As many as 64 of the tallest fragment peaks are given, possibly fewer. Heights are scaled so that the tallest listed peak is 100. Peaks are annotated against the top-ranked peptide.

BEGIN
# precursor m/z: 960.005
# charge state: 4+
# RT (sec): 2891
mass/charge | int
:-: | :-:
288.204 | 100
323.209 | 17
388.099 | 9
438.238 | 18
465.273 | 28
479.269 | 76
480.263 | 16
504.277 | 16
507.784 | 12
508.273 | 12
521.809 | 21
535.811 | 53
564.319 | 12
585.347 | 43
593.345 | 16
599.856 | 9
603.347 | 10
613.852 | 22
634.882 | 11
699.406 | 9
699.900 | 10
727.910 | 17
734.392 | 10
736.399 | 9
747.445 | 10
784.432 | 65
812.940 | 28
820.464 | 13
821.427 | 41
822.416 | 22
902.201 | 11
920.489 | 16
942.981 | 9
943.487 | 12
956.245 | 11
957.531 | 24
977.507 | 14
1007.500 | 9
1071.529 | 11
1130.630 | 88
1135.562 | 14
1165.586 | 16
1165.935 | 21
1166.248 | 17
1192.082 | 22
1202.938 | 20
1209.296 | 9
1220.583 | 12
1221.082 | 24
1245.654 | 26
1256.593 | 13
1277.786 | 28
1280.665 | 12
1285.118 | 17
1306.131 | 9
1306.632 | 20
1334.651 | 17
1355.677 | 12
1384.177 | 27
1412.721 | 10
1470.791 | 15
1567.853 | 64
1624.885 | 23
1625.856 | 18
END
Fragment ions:
ion	m/z
y2	288.204
y4	504.277
y5	603.347
y6	734.392
y7	821.427
y8	920.489
y10	1130.630
y11	1245.654
y13	1470.791
y14	1567.853
y14++	784.432
y20++	1192.082
y21++	1220.583
y22++	1285.118
y23++	1334.651
y24++	1384.177
y30+++	1165.586
b4	480.263
b5	593.345
b7	820.464
b8	957.531
b8++	479.269
b9++	535.811
b10++	585.347
b11++	634.882
b12++	699.406
b13++	727.910
b16++	942.981
b17++	1007.500
b18++	1071.529
b19++	1135.562
int(PPK)	323.209
int(PPKD)	438.238
b16++ iso1	943.487
y21++ iso1	1221.082
Call: TLQHLINHIVVEGE(+57.02)EDEQQPPKDPLVSMVTDLR
Chance of being right: 25%
Not ruled out: TLQHLINHIVVEGEE(+57.02)DEQQPPKDPLVSMVTDLR, probability 25%; TLQHLINHIVVEGEED(+57.02)EQQPPKDPLVSMVTDLR, probability 15%; TLQHLINHIVVE(+57.02)GEEDEQQPPKDPLVSMVTDLR, probability 5%
The doubt is over which residue is modified.

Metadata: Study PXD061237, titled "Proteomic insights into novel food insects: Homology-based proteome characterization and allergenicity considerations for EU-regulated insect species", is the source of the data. Recorded for this sample: material: dried whole insect powder. Digestion was done with trypsin. Instrument for these spectra: Q Exactive HF.